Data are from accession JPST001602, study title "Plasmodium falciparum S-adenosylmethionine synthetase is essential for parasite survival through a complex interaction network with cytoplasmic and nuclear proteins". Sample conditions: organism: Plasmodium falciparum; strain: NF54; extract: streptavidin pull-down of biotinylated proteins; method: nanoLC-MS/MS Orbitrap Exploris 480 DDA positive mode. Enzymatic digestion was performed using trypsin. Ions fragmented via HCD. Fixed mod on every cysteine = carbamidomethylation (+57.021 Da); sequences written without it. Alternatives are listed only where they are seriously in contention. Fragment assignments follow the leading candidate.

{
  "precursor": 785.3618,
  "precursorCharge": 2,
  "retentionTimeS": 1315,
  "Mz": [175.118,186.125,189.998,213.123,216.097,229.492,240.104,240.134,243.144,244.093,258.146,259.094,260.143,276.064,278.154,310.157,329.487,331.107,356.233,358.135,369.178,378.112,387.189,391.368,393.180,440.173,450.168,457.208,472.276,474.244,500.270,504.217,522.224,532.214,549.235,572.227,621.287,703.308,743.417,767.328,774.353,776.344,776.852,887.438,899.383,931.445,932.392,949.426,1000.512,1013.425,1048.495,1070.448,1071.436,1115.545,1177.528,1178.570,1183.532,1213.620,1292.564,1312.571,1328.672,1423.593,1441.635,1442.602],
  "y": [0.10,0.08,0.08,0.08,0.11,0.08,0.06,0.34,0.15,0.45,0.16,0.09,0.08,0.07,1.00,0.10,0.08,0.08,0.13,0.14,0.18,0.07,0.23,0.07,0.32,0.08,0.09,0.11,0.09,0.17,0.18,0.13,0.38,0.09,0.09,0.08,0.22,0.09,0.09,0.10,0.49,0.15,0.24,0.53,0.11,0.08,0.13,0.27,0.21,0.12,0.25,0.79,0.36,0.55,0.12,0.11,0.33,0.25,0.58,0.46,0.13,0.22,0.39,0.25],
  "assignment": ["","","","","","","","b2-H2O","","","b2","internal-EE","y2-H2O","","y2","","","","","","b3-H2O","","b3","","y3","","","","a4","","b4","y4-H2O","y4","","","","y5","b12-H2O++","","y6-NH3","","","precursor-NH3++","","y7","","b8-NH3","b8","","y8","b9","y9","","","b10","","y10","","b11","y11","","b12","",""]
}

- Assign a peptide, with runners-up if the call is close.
  KEELGNDYVEDMK 99%

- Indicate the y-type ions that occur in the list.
  y2, y3, y4, y5, y7, y8, y9, y10 and y11.

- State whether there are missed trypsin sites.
  1: after K1.

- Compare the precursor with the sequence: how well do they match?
  The error is +4.0 ppm, given a calculated m/z of 785.3587.